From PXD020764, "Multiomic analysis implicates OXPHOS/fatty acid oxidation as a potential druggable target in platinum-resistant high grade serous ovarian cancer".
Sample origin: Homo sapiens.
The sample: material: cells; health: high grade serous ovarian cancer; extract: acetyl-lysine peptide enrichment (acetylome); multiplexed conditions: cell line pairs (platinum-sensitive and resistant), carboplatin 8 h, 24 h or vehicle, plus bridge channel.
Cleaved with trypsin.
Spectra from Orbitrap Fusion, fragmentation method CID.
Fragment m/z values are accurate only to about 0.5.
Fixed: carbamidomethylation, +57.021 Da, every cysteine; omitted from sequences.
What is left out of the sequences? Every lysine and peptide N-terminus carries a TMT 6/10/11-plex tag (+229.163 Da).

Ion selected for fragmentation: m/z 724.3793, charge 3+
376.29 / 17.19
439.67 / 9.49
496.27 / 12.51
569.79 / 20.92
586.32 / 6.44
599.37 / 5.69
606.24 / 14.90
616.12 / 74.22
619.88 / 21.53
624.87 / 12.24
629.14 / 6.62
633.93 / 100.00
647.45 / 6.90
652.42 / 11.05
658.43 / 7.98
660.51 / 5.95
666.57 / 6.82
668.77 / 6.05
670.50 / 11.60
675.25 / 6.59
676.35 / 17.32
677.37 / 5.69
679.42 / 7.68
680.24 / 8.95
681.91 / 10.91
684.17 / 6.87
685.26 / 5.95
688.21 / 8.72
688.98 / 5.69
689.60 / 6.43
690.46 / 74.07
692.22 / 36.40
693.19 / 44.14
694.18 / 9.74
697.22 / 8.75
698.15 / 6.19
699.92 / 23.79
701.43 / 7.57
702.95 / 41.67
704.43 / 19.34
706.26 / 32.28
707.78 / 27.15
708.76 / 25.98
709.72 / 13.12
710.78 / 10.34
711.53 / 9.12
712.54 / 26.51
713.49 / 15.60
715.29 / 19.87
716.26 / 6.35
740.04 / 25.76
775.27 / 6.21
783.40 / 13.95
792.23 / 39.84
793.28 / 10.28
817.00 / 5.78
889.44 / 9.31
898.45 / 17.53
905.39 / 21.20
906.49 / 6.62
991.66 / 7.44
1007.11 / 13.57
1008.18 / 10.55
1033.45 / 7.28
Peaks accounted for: 376.29 is y3, 606.24 is y5, 693.19 is y6, 792.23 is y7, 905.39 is y8, 1033.45 is y9, 647.45 is y11++, 439.67 is b5++, 991.66 is b6, 496.27 is b6++, 569.79 is b7++, 633.93 is b8++, 690.46 is b9++, 740.04 is b10++, 783.40 is b11++, 898.45 is b13++, 675.25 is y6-H2O, 775.27 is y7-NH3, 624.87 is b8-H2O++, 889.44 is b13-H2O++, 694.18 is y6 isotope, 793.28 is y7 isotope, 906.49 is y8 isotope
Ranking:
* RGQFCIFQLVSTESNR | confident, 99%
PTMs: only the fixed ones; Molecular formula: C91[13C]4H152N27[15N]O28S; Calculated mass: 2170.1156 Da; Matched intensity: 45%; Bonds covered: 8 of 15; Source protein: Nuclear pore complex protein Nup160 (NUP160, Q12769); Taxon: Homo sapiens; Neutral mass: 2170.116 Da